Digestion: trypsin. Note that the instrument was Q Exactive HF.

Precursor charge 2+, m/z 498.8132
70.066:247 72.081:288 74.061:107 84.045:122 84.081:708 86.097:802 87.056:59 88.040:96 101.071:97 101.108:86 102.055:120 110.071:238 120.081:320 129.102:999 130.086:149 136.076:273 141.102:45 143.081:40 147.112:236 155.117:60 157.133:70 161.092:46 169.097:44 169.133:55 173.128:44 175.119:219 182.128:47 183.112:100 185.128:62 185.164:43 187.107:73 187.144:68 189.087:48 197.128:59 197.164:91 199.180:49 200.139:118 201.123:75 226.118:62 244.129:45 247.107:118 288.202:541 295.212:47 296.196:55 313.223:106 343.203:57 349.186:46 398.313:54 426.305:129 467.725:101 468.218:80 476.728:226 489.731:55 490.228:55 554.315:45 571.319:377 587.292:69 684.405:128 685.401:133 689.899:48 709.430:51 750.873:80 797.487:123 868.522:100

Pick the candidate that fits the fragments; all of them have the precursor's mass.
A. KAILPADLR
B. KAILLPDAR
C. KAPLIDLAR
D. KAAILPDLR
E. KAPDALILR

Option A.

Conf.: 0.99
What each peak is: 86.097 imm L/I, 84.081 imm K-NH3, 288.202 y(2), 571.319 y(5), 70.066 imm P, 175.119 y(1), 426.305 b(4), 684.405 y(6), 797.487 y(7), 200.139 b(2), 313.223 b(3), 183.112 b(2)-NH3, 868.522 y(8), 88.040 imm D, 101.108 a(1), 296.196 b(3)-NH3, 398.313 a(4), 709.430 b(7), 182.128 b(2)-H2O, 295.212 b(3)-H2O